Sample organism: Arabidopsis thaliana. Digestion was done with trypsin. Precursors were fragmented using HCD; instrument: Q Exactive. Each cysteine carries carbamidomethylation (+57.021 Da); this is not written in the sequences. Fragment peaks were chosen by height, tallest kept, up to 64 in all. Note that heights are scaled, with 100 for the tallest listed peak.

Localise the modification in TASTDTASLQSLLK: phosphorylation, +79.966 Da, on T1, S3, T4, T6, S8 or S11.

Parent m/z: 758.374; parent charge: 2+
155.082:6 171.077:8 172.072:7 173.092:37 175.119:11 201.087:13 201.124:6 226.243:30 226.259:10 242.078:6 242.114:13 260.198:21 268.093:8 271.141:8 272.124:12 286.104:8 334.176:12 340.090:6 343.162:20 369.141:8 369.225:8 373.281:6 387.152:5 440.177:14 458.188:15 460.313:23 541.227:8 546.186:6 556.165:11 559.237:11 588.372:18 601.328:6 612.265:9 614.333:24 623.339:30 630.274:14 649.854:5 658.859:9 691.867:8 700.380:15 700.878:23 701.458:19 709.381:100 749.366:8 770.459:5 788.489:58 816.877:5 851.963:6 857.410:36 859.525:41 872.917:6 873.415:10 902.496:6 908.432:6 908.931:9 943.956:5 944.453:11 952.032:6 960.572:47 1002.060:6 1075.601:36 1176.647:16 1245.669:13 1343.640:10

The modification is on S3: TAS[Phospho]TDTASLQSLLK. Ion evidence (b3+ at 340.090 and y11+ at 1176.647) fits S3, not T4. On the basis of b2+ at 173.092 and y12+ at 1343.640, the site that fits is S3, not T1. y9+ at 960.572, y10+ at 1075.601 and y11+ at 1176.647 can be matched with the modification on S3, but not with it on T6.

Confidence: very strong, 99%
Labelled peaks: y2+ 260.198 | y3+ 373.281 | y4+ 460.313 | y5+ 588.372 | y6+ 701.458 | y7+ 788.489 | y8+ 859.525 | y9+ 960.572 | y10+ 1075.601 | y11+ 1176.647 | y12+ 1343.640 | b2+ 173.092 | b3+ 340.090 | b5+ 556.165 | y12-H3PO4+ 1245.669 | y12-H3PO4++ 623.339 | y13-H3PO4++ 658.859 | b2-H2O+ 155.082 | b3-H3PO4+ 242.114 | b4-H3PO4+ 343.162 | b5-H3PO4+ 458.188 | b6-H3PO4+ 559.237 | b7-H3PO4+ 630.274 | prec-H3PO4++ 709.381 | prec-H2O++ 749.366 | SL internal 201.124